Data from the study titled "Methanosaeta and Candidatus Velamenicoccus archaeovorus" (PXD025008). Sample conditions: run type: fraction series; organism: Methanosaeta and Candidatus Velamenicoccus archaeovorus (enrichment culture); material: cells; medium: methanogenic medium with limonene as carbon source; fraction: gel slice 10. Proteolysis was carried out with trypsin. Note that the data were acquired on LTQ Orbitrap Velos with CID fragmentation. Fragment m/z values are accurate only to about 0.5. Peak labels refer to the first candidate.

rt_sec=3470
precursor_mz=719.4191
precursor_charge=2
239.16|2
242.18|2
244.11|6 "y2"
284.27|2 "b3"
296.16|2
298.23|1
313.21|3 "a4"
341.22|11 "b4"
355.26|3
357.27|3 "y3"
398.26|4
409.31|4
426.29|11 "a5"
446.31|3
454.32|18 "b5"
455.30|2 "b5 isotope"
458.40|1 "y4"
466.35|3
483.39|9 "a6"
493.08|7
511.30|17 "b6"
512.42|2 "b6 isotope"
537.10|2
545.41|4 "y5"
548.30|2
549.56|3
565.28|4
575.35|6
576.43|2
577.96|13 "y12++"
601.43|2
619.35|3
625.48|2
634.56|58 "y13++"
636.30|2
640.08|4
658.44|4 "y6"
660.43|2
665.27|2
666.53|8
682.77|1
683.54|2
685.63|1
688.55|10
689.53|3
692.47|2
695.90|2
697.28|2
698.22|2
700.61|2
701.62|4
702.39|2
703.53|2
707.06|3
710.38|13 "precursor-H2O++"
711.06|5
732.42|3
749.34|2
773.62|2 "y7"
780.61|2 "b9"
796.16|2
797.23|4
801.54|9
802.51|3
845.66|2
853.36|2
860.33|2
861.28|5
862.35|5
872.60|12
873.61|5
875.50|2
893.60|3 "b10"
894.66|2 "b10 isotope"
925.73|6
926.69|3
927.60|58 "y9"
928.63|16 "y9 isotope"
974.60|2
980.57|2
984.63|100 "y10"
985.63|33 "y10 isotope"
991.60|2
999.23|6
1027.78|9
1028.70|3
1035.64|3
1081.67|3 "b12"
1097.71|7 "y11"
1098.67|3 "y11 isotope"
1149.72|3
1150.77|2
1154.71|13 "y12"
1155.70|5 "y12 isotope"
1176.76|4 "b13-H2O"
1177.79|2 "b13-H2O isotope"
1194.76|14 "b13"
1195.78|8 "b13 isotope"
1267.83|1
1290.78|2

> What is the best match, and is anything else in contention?
1. AVLGIGPGDLSTLPK | high, 99%

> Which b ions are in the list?
b3, b4, b5, b6, b9, b10, b12 and b13.

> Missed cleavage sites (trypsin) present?
No missed sites.